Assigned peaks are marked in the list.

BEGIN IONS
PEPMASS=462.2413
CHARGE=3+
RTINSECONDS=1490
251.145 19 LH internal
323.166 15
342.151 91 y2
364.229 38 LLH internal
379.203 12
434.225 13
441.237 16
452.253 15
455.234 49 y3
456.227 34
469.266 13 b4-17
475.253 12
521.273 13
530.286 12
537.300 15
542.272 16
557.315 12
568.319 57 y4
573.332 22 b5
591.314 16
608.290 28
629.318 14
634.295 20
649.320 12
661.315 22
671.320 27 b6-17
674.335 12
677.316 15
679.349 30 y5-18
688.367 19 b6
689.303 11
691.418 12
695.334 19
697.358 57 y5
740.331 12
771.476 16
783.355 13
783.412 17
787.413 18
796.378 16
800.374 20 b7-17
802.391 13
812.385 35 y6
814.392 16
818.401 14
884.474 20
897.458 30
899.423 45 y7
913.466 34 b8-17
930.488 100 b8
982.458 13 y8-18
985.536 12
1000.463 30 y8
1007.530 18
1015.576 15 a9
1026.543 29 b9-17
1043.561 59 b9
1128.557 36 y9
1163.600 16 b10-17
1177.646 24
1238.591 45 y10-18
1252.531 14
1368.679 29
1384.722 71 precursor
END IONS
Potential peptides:
1) KQKTSDELLHW (0.99)
Modifications: none; Elemental formula: C62H97N17O19; Theoretical neutral mass: 1383.7147 Da; Precursor mass error: -9.1 ppm; Share of listed intensity explained: 60%; Protein match: Probable ATP-dependent RNA helicase DDX60-like (DDX60L, Q5H9U9); Residues: 477-487; Neutral mass: 1383.702 Da

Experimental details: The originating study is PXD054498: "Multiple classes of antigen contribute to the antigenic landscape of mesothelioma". The sample was prepared from Homo sapiens. Recorded for this sample: material: pleural effusion cells; clinical group: epithelioid malignant pleural mesothelioma; extract: HLA class I peptides (W6/32 immunoprecipitation). Protease: none. The mass spectrometer used for acquisition was Bruker Daltonics timsTOF series.